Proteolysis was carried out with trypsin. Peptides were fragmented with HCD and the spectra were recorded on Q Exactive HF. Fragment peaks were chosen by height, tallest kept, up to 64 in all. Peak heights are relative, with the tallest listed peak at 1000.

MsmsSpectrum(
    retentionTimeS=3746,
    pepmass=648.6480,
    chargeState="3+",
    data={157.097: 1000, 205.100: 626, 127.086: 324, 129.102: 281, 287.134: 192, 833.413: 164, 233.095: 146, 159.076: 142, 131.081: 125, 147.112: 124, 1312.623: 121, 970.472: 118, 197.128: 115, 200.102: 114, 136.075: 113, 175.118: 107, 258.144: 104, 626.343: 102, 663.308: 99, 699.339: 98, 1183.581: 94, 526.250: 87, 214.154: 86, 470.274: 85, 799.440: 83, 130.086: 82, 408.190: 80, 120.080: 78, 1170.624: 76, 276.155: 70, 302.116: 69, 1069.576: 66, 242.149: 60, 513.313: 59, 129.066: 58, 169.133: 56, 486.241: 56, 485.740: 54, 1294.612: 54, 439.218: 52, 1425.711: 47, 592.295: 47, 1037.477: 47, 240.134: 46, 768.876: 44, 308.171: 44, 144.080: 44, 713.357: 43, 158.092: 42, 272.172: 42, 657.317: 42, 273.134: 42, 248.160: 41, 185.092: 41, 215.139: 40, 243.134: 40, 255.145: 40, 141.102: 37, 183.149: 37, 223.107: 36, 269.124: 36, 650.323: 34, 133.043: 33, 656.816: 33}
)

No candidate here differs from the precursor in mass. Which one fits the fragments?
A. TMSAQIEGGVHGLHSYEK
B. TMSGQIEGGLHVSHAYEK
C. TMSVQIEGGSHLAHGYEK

Answer A: TMSAQIEGGVHGLHSYEK. Matched b and y ions by option: 15 for A, 7 for B and 5 for C.

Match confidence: 99%
Peak annotations: 147.112 y1; 276.155 y2; 439.218 y3; 526.250 y4; 663.308 y5; 833.413 y7; 970.472 y8; 485.740 y8 2+; 1183.581 y11; 592.295 y11 2+; 1312.623 y12; 656.816 y12 2+; 1425.711 y13; 713.357 y13 2+; 233.095 b2; 129.102 y1-H2O; 130.086 y1-NH3; 258.144 y2-H2O; 1294.612 y12-H2O; 768.876 y14-NH3 2+; 302.116 b3-H2O; 205.100 a2; 269.124 SAQ-H2O internal; 287.134 SAQ internal; 308.171 HGL internal; 136.075 immonium Y; 486.241 y8 2+ isotope; 657.317 y12 2+ isotope